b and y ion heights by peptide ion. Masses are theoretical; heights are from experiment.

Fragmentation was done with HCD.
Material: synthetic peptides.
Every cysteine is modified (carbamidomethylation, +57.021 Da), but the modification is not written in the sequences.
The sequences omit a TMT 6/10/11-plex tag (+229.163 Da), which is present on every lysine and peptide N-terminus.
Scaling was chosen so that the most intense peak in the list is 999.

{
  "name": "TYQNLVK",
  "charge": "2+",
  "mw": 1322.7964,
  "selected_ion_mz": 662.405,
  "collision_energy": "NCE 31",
  "peak_list": [[331.218, 589, "b1"], [376.276, 999, "y1"], [475.344, 529, "y2"], [494.281, 320, "b2"], [588.428, 270, "y3"], [622.340, 410, "b3"], [702.471, 480, "y4"], [736.383, 410, "b4"], [830.530, 410, "y5"], [849.467, 490, "b5"], [948.535, 719, "b6"], [993.593, 589, "y6"]]
}

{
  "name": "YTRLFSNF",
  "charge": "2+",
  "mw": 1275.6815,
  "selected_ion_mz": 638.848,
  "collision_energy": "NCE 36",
  "peak_list": [[166.086, 375, "y1"], [280.129, 219, "y2"], [367.161, 94, "y3"], [382.237, 125, "b4²⁺"], [393.234, 531, "b1"], [455.771, 187, "b5²⁺"], [494.281, 375, "b2"], [499.287, 437, "b6²⁺"], [556.309, 999, "b7²⁺"], [650.382, 187, "b3"], [763.466, 94, "b4"], [783.415, 219, "y6"], [884.462, 468, "y7"], [910.535, 125, "b5"], [997.567, 156, "b6"], [1111.610, 94, "b7"]]
}

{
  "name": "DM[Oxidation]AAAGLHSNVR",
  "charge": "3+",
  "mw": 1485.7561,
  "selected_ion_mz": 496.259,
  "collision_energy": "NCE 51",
  "peak_list": [[175.119, 509, "y1"], [274.187, 100, "y2"], [306.664, 130, "y5²⁺"], [345.197, 999, "b1"], [388.230, 130, "y3"], [391.717, 10, "y7²⁺"], [427.236, 40, "y8²⁺"], [475.262, 749, "y4"], [492.233, 470, "b2"], [498.273, 40, "y10²⁺"], [563.270, 320, "b3"], [612.321, 250, "y5"], [634.307, 120, "b4"], [705.344, 50, "b5"], [725.405, 30, "y6"], [762.365, 40, "b6"], [782.427, 70, "y7"], [853.464, 40, "y8"], [924.501, 10, "y9"]]
}

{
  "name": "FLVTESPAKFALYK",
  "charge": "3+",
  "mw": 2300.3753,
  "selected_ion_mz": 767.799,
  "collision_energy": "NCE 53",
  "peak_list": [[376.276, 280, "y1"], [377.239, 999, "b1"], [490.323, 549, "b2"], [539.339, 110, "y2"], [589.391, 250, "b3"], [652.423, 50, "y3"], [690.439, 100, "b4"], [723.460, 50, "y4"], [819.481, 90, "b5"], [870.529, 20, "y5"], [906.513, 40, "b6"]]
}

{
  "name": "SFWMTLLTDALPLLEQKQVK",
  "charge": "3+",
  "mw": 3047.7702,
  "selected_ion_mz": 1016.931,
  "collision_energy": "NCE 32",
  "peak_list": [[317.202, 110, "b1"], [376.276, 390, "y1"], [464.271, 200, "b2"], [475.344, 140, "y2"], [480.834, 60, "y4²⁺"], [544.863, 200, "y5²⁺"], [603.403, 140, "y3"], [609.385, 90, "y6²⁺"], [650.350, 220, "b3"], [665.927, 100, "y7²⁺"], [770.995, 999, "y9²⁺"], [781.390, 250, "b4"], [827.537, 110, "y10²⁺"], [863.056, 340, "y11²⁺"], [882.438, 260, "b5"], [920.569, 130, "y12²⁺"], [960.661, 70, "y4"], [971.093, 200, "y13²⁺"], [995.522, 310, "b6"], [1027.635, 170, "y14²⁺"], [1084.177, 100, "y15²⁺"], [1088.719, 80, "y5"], [1108.606, 180, "b7"], [1134.701, 120, "y16²⁺"], [1200.221, 70, "y17²⁺"], [1209.654, 70, "b8"], [1217.762, 120, "y6"], [1287.724, 40, "b18²⁺"], [1293.261, 50, "y18²⁺"], [1324.681, 140, "b9"], [1330.846, 50, "y7"], [1337.258, 60, "b19²⁺"], [1395.718, 120, "b10"], [1508.802, 90, "b11"], [1540.983, 240, "y9"]]
}

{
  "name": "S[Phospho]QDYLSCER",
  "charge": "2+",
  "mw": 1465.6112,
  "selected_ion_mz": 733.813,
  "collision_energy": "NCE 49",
  "peak_list": [[175.119, 999, "y1"], [304.162, 170, "y2"], [397.169, 50, "b1"], [464.192, 140, "y3"], [551.224, 160, "y4"], [640.254, 170, "b3"], [664.308, 110, "y5"], [803.317, 40, "b4"], [827.372, 340, "y6"], [942.399, 30, "y7"]]
}

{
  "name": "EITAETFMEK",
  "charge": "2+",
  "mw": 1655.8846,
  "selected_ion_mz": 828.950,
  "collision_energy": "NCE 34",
  "peak_list": [[359.213, 919, "b1"], [376.276, 999, "y1"], [472.297, 519, "b2"], [505.318, 280, "y2"], [573.345, 380, "b3"], [636.359, 280, "y3"], [644.382, 320, "b4"], [773.424, 450, "b5"], [783.427, 260, "y4"], [874.472, 300, "b6"], [884.475, 360, "y5"], [1013.518, 210, "y6"], [1021.540, 180, "b7"], [1084.555, 210, "y7"], [1152.581, 130, "b8"], [1185.602, 400, "y8"], [1281.623, 170, "b9"], [1298.686, 280, "y9"]]
}

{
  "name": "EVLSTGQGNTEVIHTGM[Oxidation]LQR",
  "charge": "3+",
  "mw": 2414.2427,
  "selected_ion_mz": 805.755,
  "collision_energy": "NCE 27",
  "peak_list": [[175.119, 260, "y1"], [303.178, 100, "y2"], [359.213, 210, "b1"], [416.262, 90, "y3"], [429.716, 869, "y7²⁺"], [458.281, 240, "b2"], [486.258, 370, "y8²⁺"], [535.792, 300, "y9²⁺"], [563.297, 40, "y4"], [571.365, 480, "b3"], [600.314, 629, "y10²⁺"], [620.318, 460, "y5"], [650.838, 270, "y11²⁺"], [658.397, 430, "b4"], [707.859, 90, "y12²⁺"], [721.366, 749, "y6"], [736.370, 140, "y13²⁺"], [759.445, 310, "b5"], [816.466, 240, "b6"], [828.910, 40, "y15²⁺"], [847.949, 420, "b14²⁺"], [858.425, 999, "y7"], [879.434, 30, "y16²⁺"], [898.473, 230, "b15²⁺"], [922.950, 40, "y17²⁺"], [926.984, 30, "b16²⁺"], [944.525, 380, "b7"], [971.509, 529, "y8"], [979.492, 50, "y18²⁺"], [1000.501, 50, "b17²⁺"], [1001.547, 250, "b8"], [1057.043, 30, "b18²⁺"], [1070.578, 240, "y9"], [1115.589, 170, "b9"], [1121.073, 50, "b19²⁺"], [1199.620, 110, "y10"], [1216.637, 70, "b10"], [1300.668, 50, "y11"], [1345.680, 170, "b11"], [1414.711, 20, "y12"], [1444.748, 150, "b12"], [1557.832, 110, "b13"]]
}

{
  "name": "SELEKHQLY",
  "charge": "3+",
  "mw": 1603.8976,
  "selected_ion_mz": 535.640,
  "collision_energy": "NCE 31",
  "peak_list": [[182.081, 71, "y1"], [295.165, 31, "y2"], [423.224, 10, "y3"], [446.245, 61, "b2"], [459.274, 10, "y5²⁺"], [523.318, 591, "b5²⁺"], [559.329, 41, "b3"], [560.283, 31, "y4"], [591.848, 999, "b6²⁺"], [655.877, 194, "b7²⁺"], [688.371, 82, "b4"], [712.419, 20, "b8²⁺"]]
}

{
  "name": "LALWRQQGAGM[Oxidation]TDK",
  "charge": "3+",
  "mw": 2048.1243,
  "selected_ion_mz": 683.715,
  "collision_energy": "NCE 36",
  "peak_list": [[343.254, 400, "b1"], [376.276, 999, "y1"], [414.291, 300, "b2"], [435.282, 200, "b5²⁺"], [491.303, 599, "y2"], [527.375, 400, "b3"], [591.851, 100, "b8²⁺"], [592.350, 400, "y3"], [627.369, 100, "b9²⁺"], [655.880, 100, "b10²⁺"], [713.455, 200, "b4"], [837.435, 200, "b13²⁺"]]
}

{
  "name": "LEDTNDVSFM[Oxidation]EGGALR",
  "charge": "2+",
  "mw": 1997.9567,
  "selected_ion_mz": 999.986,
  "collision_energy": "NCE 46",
  "peak_list": [[175.119, 959, "y1"], [288.203, 110, "y2"], [343.254, 569, "b1"], [359.240, 70, "y3"], [416.262, 120, "y4"], [472.297, 450, "b2"], [473.283, 579, "y5"], [587.324, 959, "b3"], [602.326, 160, "y6"], [688.371, 160, "b4"], [802.414, 180, "b5"], [917.441, 999, "b6"], [1016.510, 110, "b7"], [1103.542, 80, "b8"]]
}

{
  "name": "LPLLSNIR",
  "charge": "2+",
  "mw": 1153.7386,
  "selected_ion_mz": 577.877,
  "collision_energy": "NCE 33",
  "peak_list": [[175.119, 190, "y1"], [288.203, 20, "y2"], [343.254, 999, "b1"], [406.753, 40, "y7²⁺"], [440.307, 10, "b2"], [489.278, 30, "y4"], [553.391, 90, "b3"], [602.362, 40, "y5"], [666.475, 80, "b4"], [715.446, 20, "y6"], [753.507, 40, "b5"], [812.499, 819, "y7"], [867.550, 100, "b6"], [980.634, 40, "b7"]]
}

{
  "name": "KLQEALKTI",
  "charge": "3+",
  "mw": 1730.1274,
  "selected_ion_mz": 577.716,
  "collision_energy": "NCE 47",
  "peak_list": [[132.102, 40, "y1"], [233.150, 60, "y2"], [294.218, 420, "b1²⁺"], [350.760, 210, "b2²⁺"], [414.789, 490, "b3²⁺"], [479.310, 999, "b4²⁺"], [514.829, 639, "b5²⁺"], [571.371, 160, "b6²⁺"], [587.428, 310, "b1"], [590.407, 310, "y3"], [700.512, 90, "b2"], [703.492, 120, "y4"], [774.529, 140, "y5"], [828.571, 80, "b3"], [903.571, 70, "y6"], [957.613, 190, "b4"], [1028.651, 140, "b5"], [1031.630, 50, "y7"], [1141.734, 70, "b6"], [1144.714, 50, "y8"]]
}

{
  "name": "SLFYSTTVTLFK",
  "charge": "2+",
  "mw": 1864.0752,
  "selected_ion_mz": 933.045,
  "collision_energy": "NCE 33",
  "peak_list": [[317.202, 609, "b1"], [376.276, 769, "y1"], [430.286, 859, "b2"], [523.344, 749, "y2"], [577.355, 999, "b3"], [636.428, 380, "y3"], [737.476, 779, "y4"], [740.418, 579, "b4"], [827.450, 380, "b5"], [836.544, 310, "y5"], [928.498, 210, "b6"], [937.592, 330, "y6"], [1029.545, 250, "b7"], [1038.640, 250, "y7"], [1125.672, 529, "y8"], [1128.614, 260, "b8"], [1229.661, 230, "b9"], [1288.735, 390, "y9"], [1342.746, 100, "b10"], [1435.803, 270, "y10"], [1489.814, 100, "b11"], [1548.887, 100, "y11"]]
}